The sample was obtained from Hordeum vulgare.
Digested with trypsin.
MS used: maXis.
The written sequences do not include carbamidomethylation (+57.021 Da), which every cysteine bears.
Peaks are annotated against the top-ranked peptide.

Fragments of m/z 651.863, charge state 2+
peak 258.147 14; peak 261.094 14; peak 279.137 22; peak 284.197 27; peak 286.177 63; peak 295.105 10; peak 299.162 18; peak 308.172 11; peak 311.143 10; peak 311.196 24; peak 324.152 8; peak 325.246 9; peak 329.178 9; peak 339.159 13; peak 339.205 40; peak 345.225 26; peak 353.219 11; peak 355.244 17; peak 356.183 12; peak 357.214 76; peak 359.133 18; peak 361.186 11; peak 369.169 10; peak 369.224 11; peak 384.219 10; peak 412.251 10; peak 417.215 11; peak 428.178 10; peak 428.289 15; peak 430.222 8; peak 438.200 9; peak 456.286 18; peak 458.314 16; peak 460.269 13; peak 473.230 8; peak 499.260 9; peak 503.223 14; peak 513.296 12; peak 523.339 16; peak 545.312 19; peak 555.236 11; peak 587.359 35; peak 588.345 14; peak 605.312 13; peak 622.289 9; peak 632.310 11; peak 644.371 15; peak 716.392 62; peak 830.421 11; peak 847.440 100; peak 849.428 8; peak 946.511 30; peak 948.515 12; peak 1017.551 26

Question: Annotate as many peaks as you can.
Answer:
mz,ion
261.094,ME internal
284.197,LVA internal
286.177,b3+
339.205,b4-H2O+
345.225,y3+
357.214,b4+
428.289,a5+
456.286,b5+
458.314,y4+
503.223,MEEL internal
587.359,y5+
716.392,y6+
830.421,y7-NH3+
847.440,y7+
946.511,y8+
1017.551,y9+

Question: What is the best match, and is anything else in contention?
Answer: SVVAVMEELVAR (0.99)

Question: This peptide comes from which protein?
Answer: Predicted protein (F2D9T2), residues 428 to 439 (shared; other genes: 1).